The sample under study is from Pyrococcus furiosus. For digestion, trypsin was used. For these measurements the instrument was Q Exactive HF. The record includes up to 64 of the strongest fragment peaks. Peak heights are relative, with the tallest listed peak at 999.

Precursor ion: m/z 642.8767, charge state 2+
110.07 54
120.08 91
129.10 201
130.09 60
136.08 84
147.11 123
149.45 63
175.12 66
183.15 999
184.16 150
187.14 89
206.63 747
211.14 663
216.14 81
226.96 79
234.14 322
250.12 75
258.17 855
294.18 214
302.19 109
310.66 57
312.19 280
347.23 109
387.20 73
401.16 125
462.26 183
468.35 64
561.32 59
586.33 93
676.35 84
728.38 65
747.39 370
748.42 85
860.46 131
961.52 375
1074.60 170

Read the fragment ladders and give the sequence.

The 2+ precursor ion, m/z 642.8767, has neutral mass 1283.739 Da.

With water plus a proton (19.018) as the starting point, the y ladder from the C-terminus reads:
y1 147.11: +128.09 = K
y2 234.14: +87.03 = S
y3 347.23: +113.09 = L/I
y4 462.26: +115.03 = D
y5 561.32: +99.06 = V
y6 676.35: +115.03 = D
y7 747.39: +71.04 = A
y8 860.46: +113.07 = L/I
y9 961.52: +101.06 = T
y10 1074.60: +113.08 = L/I
Last y ion to MH+: 210.15 = a gap consistent with L/I + P

These steps get as far as <210.15>LTLADVDLSK, leaving the gaps open. Each L may be isoleucine.

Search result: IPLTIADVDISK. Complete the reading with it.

IP accounts for the 210.15 gap (calc. 210.137).
The peptide's calculated mass is 1283.734 Da.

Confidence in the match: 99%
Explained peaks: 147.11: y1, 234.14: y2, 347.23: y3, 462.26: y4, 561.32: y5, 676.35: y6, 747.39: y7, 860.46: y8, 961.52: y9, 1074.60: y10, 586.33: y11++, 211.14: b2, 129.10: y1-H2O, 130.09: y1-NH3, 216.14: y2-H2O, 183.15: a2, 294.18: int. PLT-H2O, 312.19: int. PLT, 401.16: int. ADVD